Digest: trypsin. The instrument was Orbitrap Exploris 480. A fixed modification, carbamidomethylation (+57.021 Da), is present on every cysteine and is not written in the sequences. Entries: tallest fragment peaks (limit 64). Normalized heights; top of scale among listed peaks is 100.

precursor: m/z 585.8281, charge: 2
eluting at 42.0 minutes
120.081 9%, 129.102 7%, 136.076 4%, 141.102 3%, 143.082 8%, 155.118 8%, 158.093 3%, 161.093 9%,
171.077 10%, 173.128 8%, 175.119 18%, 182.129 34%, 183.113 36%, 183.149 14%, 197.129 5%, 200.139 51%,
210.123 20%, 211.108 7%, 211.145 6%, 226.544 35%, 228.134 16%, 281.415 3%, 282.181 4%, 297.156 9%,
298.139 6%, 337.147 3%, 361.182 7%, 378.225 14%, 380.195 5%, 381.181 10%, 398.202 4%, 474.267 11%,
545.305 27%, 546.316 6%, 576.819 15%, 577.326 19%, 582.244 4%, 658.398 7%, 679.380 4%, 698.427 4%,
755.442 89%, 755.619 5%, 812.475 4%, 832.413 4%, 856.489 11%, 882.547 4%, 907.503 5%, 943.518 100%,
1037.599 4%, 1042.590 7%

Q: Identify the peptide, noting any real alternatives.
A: QVSTPIALGER
ID confidence: 0.99

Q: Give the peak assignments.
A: y9 943.518 | y7 755.442 | a2 200.139 | y5 545.305 | b2-H2O 210.123 | y1 175.119 | b2 228.134 | parent-H2O 2+ 576.819 | y7 2+ 378.225 | internal PI-CO 183.149 | y8 856.489 | y4 474.267 | b3-H2O 297.156 | b2-NH3 211.108 | y3 361.182 | y10 1042.590 | internal PI 211.145 | b3-NH3 298.139 | b7-H2O 679.380 | internal PIA 282.181 | b4-H2O 398.202 | y1-NH3 158.093

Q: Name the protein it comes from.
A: Mandelate racemase/muconate lactonizing enzyme C-terminal domain-containing protein (FOMPIDRAFT_156081, S8EAV9, Fomitopsis schrenkii), residues 225 to 235.

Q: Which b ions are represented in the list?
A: b2.